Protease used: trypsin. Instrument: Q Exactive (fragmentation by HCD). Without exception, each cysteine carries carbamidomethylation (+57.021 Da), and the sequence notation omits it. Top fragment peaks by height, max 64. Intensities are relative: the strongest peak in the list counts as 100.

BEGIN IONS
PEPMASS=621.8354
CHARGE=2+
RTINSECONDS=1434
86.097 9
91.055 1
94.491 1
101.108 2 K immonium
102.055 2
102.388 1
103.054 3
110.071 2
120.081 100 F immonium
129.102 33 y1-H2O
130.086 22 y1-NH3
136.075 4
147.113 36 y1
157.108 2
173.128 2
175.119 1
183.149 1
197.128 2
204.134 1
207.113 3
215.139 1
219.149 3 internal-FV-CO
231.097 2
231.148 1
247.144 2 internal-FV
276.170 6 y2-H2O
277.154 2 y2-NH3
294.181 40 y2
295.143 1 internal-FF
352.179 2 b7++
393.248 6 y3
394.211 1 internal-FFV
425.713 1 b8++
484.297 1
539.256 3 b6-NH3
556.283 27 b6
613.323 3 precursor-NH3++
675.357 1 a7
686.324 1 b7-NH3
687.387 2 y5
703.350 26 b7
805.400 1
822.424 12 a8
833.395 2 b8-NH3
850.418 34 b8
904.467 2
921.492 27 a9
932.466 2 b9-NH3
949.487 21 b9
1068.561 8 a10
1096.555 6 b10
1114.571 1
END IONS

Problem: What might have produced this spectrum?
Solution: RGVAGDFFVFK
Conf.: firm, 99%
Other possibilities: none

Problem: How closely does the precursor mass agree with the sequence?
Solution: Compared with the calculated m/z (621.8351), the error amounts to +0.4 ppm.